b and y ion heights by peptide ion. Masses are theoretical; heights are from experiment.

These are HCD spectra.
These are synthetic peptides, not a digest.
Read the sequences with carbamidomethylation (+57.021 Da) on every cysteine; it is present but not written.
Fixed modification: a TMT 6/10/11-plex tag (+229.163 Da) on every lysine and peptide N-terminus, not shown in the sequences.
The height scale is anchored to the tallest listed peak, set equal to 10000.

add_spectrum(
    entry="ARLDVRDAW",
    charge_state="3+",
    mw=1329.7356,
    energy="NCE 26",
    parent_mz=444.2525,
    mz=np.array([205.097, 229.158, 276.134, 301.207, 343.213, 392.748, 470.798, 528.312, 547.262, 563.830, 646.331, 685.419, 761.358, 874.442]),
    intensity=np.array([2370, 1185, 395, 132, 10000, 263, 263, 790, 527, 921, 5000, 132, 527, 395]),
    ann=["y1", "b2^2", "y2", "b1", "b4^2", "b5^2", "b6^2", "b7^2", "y4", "b8^2", "y5", "b4", "y6", "y7"]
)

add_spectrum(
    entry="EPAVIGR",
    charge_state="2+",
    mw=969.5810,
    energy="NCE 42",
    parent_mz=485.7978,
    mz=np.array([175.119, 232.140, 306.695, 345.224, 359.213, 444.293, 456.266, 515.330, 527.303, 612.383, 626.371, 739.455]),
    intensity=np.array([5000, 1100, 200, 1000, 6602, 600, 1100, 700, 6602, 10000, 5898, 600]),
    ann=["y1", "y2", "y6^2", "y3", "b1", "y4", "b2", "y5", "b3", "y6", "b4", "b5"]
)

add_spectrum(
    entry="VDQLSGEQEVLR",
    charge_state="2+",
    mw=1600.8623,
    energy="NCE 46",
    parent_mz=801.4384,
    mz=np.array([175.119, 288.203, 329.239, 387.271, 444.266, 516.314, 572.324, 644.373, 685.408, 772.440, 829.462, 830.437, 917.469, 958.504, 1030.553, 1086.563, 1158.611, 1215.605, 1273.638]),
    intensity=np.array([9199, 1300, 3000, 2000, 10000, 500, 6299, 1100, 2500, 1700, 1400, 1100, 600, 1801, 300, 500, 800, 300, 400]),
    ann=["y1", "y2", "b1", "y3", "b2", "y4", "b3", "y5", "b4", "b5", "b6", "y7", "y8", "b7", "y9", "b8", "y10", "b9", "y11"]
)

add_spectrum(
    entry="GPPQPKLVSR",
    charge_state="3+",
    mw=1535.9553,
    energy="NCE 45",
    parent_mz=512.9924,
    mz=np.array([175.119, 262.151, 287.192, 361.219, 384.244, 464.811, 474.303, 481.297, 528.840, 532.337, 577.366, 588.879, 609.356, 625.893, 638.413, 681.929, 831.561, 928.614, 1056.673, 1153.725]),
    intensity=np.array([4500, 900, 10000, 600, 3601, 1100, 800, 200, 200, 2200, 1400, 700, 3101, 1400, 300, 600, 200, 2000, 400, 1899]),
    ann=["y1", "y2", "b1", "y3", "b2", "y6^2", "y4", "b3", "y7^2", "b6^2", "y8^2", "b7^2", "b4", "y9^2", "b8^2", "b9^2", "y5", "y6", "y7", "y8"]
)

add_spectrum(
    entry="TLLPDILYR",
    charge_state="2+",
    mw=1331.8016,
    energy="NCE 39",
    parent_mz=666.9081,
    mz=np.array([175.119, 331.218, 338.182, 444.302, 451.266, 557.386, 564.350, 679.377, 769.466, 776.430, 882.550, 889.514, 995.634, 1002.598, 1158.697]),
    intensity=np.array([5659, 4150, 944, 5474, 755, 6792, 10000, 189, 7168, 2452, 1887, 755, 944, 944, 378]),
    ann=["y1", "b1", "y2", "b2", "y3", "b3", "y4", "y5", "b5", "y6", "b6", "y7", "b7", "y8", "b8"]
)

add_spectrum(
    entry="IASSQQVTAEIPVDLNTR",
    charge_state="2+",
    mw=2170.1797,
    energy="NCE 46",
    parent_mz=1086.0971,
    mz=np.array([175.119, 276.167, 343.254, 390.210, 414.291, 501.323, 503.294, 588.355, 618.321, 716.414, 814.442, 844.473, 927.526, 943.541, 1044.589, 1115.626, 1127.605, 1244.668]),
    intensity=np.array([3799, 1200, 7998, 900, 5498, 3701, 10000, 2400, 600, 3000, 1500, 3000, 700, 800, 400, 300, 300, 300]),
    ann=["y1", "y2", "b1", "y3", "b2", "b3", "y4", "b4", "y5", "b5", "y7", "b6", "y8", "b7", "b8", "b9", "y10", "b10"]
)

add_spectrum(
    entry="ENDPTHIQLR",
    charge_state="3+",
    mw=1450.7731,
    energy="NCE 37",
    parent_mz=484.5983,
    mz=np.array([175.119, 288.203, 333.706, 359.213, 384.230, 416.262, 432.756, 462.225, 473.256, 529.346, 588.283, 666.405, 685.335, 767.452, 786.383, 864.505]),
    intensity=np.array([1400, 500, 2900, 700, 600, 2400, 700, 400, 1600, 5000, 10000, 3201, 300, 1200, 1400, 400]),
    ann=["y1", "y2", "y5^2", "b1", "y6^2", "y3", "y7^2", "b6^2", "b2", "y4", "b3", "y5", "b4", "y6", "b5", "y7"]
)

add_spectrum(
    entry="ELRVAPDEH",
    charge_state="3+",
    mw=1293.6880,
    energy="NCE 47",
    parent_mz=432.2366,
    mz=np.array([156.077, 249.103, 285.119, 314.703, 359.213, 364.237, 399.755, 400.146, 448.282, 472.297, 497.199, 505.795, 628.398]),
    intensity=np.array([10000, 2100, 400, 3101, 3301, 500, 800, 300, 300, 1500, 200, 900, 200]),
    ann=["y1", "y4^2", "y2", "b3^2", "b1", "b4^2", "b5^2", "y3", "b6^2", "b2", "y4", "b7^2", "b3"]
)

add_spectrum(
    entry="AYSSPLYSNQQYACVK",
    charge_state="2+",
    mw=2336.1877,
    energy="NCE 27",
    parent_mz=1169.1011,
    mz=np.array([301.207, 376.276, 464.271, 475.344, 551.303, 620.321, 635.375, 638.335, 706.412, 848.472, 850.437, 869.475, 997.534, 1011.535, 1098.567, 1125.592, 1212.610, 1239.635, 1326.667, 1340.668, 1468.727, 1489.731, 1699.868]),
    intensity=np.array([4700, 8999, 4600, 2600, 4299, 1500, 4299, 10000, 3899, 3401, 1700, 3601, 1801, 4700, 1700, 1300, 600, 900, 2500, 600, 400, 1000, 900]),
    ann=["b1", "y1", "b2", "y2", "b3", "y8^2", "y3", "b4", "y4", "b6", "y12^2", "y5", "y6", "b7", "b8", "y7", "b9", "y8", "y9", "b10", "b11", "y10", "y12"]
)

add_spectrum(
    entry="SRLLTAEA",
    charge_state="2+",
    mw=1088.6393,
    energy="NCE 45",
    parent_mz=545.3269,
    mz=np.array([219.098, 317.202, 350.239, 400.763, 436.282, 473.303, 500.803, 586.387, 699.471, 773.452, 800.519, 871.556, 1000.599]),
    intensity=np.array([3611, 1389, 3333, 10000, 6667, 2500, 8333, 1389, 1389, 833, 2778, 1667, 556]),
    ann=["y2", "b1", "b4^2", "b5^2", "b6^2", "b2", "b7^2", "b3", "b4", "y7", "b5", "b6", "b7"]
)

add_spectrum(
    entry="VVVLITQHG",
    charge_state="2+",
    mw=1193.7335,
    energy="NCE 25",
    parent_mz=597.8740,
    mz=np.array([213.098, 329.239, 341.157, 428.307, 442.204, 527.375, 560.358, 640.460, 753.544, 854.591, 982.650]),
    intensity=np.array([10000, 1300, 1100, 1100, 2000, 2400, 6299, 3799, 5000, 2300, 3999]),
    ann=["y2", "b1", "y3", "b2", "y4", "b3", "b8^2", "b4", "b5", "b6", "b7"]
)